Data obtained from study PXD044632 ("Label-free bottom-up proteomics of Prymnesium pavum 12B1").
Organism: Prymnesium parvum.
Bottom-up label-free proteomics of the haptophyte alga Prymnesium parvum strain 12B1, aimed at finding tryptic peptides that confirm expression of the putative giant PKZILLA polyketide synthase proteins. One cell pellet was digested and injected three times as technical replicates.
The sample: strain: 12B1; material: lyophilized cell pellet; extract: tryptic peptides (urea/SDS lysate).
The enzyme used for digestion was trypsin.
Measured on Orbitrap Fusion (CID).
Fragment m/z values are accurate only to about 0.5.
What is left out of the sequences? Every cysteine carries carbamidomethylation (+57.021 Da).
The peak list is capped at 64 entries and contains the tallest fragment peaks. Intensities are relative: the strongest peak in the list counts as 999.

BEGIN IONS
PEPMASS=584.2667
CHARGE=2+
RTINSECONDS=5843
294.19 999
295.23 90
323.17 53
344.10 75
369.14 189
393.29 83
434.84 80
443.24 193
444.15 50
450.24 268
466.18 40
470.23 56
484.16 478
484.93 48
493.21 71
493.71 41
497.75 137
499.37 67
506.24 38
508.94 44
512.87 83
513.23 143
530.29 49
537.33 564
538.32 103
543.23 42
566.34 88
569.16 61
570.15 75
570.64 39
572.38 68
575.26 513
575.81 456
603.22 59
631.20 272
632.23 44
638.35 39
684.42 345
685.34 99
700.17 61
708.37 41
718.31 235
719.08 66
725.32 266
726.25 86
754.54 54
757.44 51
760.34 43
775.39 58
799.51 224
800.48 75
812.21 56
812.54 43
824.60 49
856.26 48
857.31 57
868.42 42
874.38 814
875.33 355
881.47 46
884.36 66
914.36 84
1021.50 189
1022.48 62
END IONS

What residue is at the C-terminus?
Lysine, K.

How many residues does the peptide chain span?
The peptide has 11 residues.

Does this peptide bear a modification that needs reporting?
Yes: cyclisation to pyroglutamate on the N-terminus.

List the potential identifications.
1. (-17.03)-QAADDFSGVFK - 99%

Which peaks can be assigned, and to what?
y2 at 294.19, b4 at 369.14, y3 at 393.29, y4 at 450.24, b5-H2O at 466.18, b5 at 484.16, y9²⁺ at 493.21, y5 at 537.33, y5 isotope at 538.32, precursor-H2O²⁺ at 575.26, a6 at 603.22, b6 at 631.20, b6 isotope at 632.23, y6 at 684.42, y6 isotope at 685.34, b7 at 718.31, b8 at 775.39, y7 at 799.51, y7 isotope at 800.48, b9-NH3 at 857.31, b9 at 874.38, b9 isotope at 875.33, y8 at 914.36, b10 at 1021.50, b10 isotope at 1022.48

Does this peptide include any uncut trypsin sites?
The peptide contains none.

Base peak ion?
The identity of the m/z 294.19 peak is y2: the last 2 residues (FK), charge 1+.

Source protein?
Uncharacterized protein (AB1Y20_015497, A0AB34JXC7), residues 12 to 22.

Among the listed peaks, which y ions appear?
y2, y3, y4, y5, y6, y7, y8 and y9.